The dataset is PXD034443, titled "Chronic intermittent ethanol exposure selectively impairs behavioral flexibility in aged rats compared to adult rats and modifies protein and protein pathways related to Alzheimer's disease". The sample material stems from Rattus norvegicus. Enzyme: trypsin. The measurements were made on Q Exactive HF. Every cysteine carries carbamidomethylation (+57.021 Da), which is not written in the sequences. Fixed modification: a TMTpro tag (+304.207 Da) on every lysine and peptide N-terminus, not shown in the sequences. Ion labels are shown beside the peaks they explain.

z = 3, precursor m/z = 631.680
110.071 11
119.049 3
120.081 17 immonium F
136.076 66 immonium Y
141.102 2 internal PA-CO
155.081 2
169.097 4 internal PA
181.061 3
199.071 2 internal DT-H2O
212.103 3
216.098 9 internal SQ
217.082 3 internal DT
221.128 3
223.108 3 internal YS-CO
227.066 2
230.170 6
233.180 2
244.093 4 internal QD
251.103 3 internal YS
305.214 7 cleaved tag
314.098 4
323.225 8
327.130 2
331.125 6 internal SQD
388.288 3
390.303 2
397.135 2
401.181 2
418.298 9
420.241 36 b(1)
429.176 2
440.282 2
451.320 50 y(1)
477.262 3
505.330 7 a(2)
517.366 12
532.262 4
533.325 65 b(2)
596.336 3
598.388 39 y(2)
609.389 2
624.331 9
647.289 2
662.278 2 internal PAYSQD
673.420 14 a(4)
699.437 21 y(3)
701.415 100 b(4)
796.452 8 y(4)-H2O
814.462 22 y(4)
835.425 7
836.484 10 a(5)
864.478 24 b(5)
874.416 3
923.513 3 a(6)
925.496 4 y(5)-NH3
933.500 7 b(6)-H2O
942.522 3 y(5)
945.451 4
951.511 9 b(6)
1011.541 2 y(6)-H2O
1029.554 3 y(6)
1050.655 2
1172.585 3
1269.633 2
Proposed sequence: DIPAYSQDTFK
Posterior probability: 99%
Calculated monoisotopic mass: 1892.0177 Da
Intensity explained: 81%
Bond coverage: 9 of 10
Observed mass: 1892.018 Da
Stretches of unproven order: P3-A4